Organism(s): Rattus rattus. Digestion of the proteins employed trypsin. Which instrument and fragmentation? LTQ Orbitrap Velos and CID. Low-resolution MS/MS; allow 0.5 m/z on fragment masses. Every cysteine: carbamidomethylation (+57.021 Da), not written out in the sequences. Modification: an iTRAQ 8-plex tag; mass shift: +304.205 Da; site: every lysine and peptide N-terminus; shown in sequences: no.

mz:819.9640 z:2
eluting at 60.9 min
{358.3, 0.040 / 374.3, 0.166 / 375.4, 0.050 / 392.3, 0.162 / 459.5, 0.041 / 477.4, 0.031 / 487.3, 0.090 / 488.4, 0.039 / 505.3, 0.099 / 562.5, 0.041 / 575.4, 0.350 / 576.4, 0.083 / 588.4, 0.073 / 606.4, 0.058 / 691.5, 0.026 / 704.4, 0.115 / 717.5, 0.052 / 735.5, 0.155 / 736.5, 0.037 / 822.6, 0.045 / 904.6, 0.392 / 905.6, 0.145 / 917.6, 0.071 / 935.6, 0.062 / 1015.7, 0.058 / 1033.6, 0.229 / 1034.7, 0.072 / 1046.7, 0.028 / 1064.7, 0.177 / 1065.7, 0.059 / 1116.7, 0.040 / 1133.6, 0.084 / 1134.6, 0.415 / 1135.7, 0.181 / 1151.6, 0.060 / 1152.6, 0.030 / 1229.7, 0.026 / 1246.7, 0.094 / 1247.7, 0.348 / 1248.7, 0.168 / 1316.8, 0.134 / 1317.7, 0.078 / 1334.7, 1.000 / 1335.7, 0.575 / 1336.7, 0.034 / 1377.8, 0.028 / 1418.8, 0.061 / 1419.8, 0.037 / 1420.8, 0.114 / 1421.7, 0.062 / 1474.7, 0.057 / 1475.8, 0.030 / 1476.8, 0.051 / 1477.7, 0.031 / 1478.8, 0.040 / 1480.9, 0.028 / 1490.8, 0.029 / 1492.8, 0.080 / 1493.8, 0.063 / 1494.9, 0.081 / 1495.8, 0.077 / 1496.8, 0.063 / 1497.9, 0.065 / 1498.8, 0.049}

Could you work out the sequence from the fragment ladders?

Since the precursor at m/z 819.9640 has charge 2+, its neutral mass is 1637.913 Da.

Start at 19.018 (water plus a proton) and follow the y series from the C-terminus:
y? 575.4: +556.4 = an unresolved gap
y? 704.4: +129.0 = E
y? 904.6: +200.2 = a gap that fits A + E, or L/I + S, or T + V (order open)
y? 1033.6: +129.0 = E
y? 1134.6: +101.0 = T
y? 1247.7: +113.1 = L/I
Gap from the last y ion to MH+: 391.2 = S with the terminal +304.21

b ions: N-terminus first, starting mass one proton (1.007):
b1 392.3: +391.3 = S with the terminal +304.21
b2 505.3: +113.0 = L/I
b3 606.4: +101.1 = T
b4 735.5: +129.1 = E
b5 822.6: +87.1 = S
b6 935.6: +113.0 = L/I
b7 1064.7: +129.1 = E
b8 1151.6: +86.9 = S
b10 1377.8: +226.2 = a gap that fits E + P, or L/I + L/I (order open)
The last b ion falls 243.1 short of MH+ minus water, which corresponds to a gap that fits D + Q, or E + N, or G + W, or R + S (order open)

These steps get as far as SLTESLES<226.2><243.1>, leaving the gaps open. Each L may be isoleucine.

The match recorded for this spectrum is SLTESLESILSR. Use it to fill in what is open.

- IL: calculated 226.168, observed 226.2
- SR: calculated 243.133, observed 243.1
Total: 1637.914 Da calculated, 1637.913 Da from the precursor.

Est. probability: 0.99
Labelled peaks:
  358.3 y3-NH3
  392.3 b1
  477.4 a2
  487.3 b2-H2O
  505.3 b2
  575.4 y5
  576.4 y5+i
  588.4 b3-H2O
  606.4 b3
  704.4 y6
  717.5 b4-H2O
  735.5 b4
  736.5 b4+i
  822.6 b5
  904.6 y8
  905.6 y8+i
  917.6 b6-H2O
  935.6 b6
  1015.7 y9-H2O
  1033.6 y9
  1034.7 y9+i
  1046.7 b7-H2O
  1064.7 b7
  1065.7 b7+i
  1116.7 y10-H2O
  1133.6 b8-H2O
  1134.6 y10
  1135.7 y10+i
  1151.6 b8
  1152.6 b8+i
  1229.7 y11-H2O
  1246.7 b9-H2O
  1247.7 y11
  1248.7 y11+i
  1377.8 b10